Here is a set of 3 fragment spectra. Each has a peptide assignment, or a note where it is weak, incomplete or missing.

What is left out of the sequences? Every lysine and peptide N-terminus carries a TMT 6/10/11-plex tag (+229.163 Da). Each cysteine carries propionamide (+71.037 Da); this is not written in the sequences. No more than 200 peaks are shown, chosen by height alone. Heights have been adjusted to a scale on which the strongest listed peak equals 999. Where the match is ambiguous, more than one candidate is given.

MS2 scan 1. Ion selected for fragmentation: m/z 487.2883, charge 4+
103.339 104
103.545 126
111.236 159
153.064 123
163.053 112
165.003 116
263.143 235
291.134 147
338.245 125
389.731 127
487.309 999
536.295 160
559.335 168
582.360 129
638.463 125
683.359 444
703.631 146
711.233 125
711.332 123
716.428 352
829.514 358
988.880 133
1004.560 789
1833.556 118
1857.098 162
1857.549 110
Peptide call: LLMEIIPEHHQK
Reliability: about even
Other contenders: -
Peak annotations: 389.731: y4++; 1004.560: y6; 716.428: b4; 829.514: b5

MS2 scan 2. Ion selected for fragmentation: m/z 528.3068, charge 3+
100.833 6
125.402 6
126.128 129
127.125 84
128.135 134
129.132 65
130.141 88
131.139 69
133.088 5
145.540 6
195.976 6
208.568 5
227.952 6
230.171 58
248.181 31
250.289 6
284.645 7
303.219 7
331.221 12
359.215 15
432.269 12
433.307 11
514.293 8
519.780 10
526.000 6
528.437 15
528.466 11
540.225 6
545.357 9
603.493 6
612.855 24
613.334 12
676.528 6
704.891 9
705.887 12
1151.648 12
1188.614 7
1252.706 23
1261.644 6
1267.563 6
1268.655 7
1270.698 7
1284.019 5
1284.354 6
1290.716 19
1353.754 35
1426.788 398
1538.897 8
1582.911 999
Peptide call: SHSGFPVPLTRR
Reliability: about even
Other contenders: -
Peak annotations: 331.221: y2; 432.269: y3; 545.357: y4; 519.780: b8++; 1151.648: b9; 1252.706: b10; 704.891: b11++; 1582.911: p; 230.171: cleaved tag; 126.128: tag reporter; 127.125: tag reporter; 128.135: tag reporter; 129.132: tag reporter; 130.141: tag reporter; 131.139: tag reporter

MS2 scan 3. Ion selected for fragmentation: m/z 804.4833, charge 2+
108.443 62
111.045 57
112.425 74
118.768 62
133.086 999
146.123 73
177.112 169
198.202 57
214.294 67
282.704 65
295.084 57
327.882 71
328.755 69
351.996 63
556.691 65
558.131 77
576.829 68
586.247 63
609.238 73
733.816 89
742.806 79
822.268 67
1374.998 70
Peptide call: none found

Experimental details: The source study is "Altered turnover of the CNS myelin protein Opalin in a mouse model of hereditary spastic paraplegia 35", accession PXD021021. The sample comes from Mus musculus. Proteins were digested with trypsin. Instrument of acquisition: LTQ Orbitrap Velos. Fragments with a clear isotope pattern were recalculated as singly charged ions.